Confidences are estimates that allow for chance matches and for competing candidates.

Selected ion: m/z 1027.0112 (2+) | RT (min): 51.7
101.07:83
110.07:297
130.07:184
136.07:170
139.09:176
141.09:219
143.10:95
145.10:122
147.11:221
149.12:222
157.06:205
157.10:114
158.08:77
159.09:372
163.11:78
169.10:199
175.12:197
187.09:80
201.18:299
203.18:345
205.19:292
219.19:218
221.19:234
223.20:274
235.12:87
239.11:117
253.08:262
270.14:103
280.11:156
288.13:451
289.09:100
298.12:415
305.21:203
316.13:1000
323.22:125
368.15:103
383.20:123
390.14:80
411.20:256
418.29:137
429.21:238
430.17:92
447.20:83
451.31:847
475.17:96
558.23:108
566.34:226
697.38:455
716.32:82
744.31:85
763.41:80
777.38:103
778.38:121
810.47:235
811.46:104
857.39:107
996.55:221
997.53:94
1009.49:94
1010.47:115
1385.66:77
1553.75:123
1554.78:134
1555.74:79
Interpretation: EWIAPATC[+57.0215]QWIMDK[+304.2054] (0.99)
Modified residues: carbamidomethylation on C8 and an iTRAQ 8-plex tag on K14; Explained intensity: 45%; Source protein: Carboxypeptidase A2-like (C7M84_015306, A0A423U9K3); Position in protein: 208-221; Taxon: Penaeus vannamei; Precursor neutral mass: 2052.008 Da; Order not shown by the fragments: E1-W2, P5-A6, T7-Q9
Assignments:
- 101.07: imm. Q
- 159.09: imm. W
- 270.14: PAT internal
- 288.13: a2
- 298.12: b2-H2O
- 316.13: b2
- 390.14: TC[+57.0215]Q internal
- 411.20: b3-H2O
- 429.21: b3
- 430.17: PATC[+57.0215] internal
- 451.31: y1
- 475.17: C[+57.0215]QW internal
- 558.23: PATC[+57.0215]Q internal
- 566.34: y2
- 697.38: y3
- 744.31: PATC[+57.0215]QW internal
- 777.38: y10(2+)
- 810.47: y4
- 996.55: y5
- 1385.66: y8
- 1553.75: y10

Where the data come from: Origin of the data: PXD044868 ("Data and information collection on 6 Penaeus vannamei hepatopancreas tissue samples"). Biological source: Penaeus vannamei. The sample: material: hepatopancreas; treatment: white spot syndrome virus infection; time: 12 h post infection. The peptides result from digestion with trypsin. The instrument used was Q Exactive HF.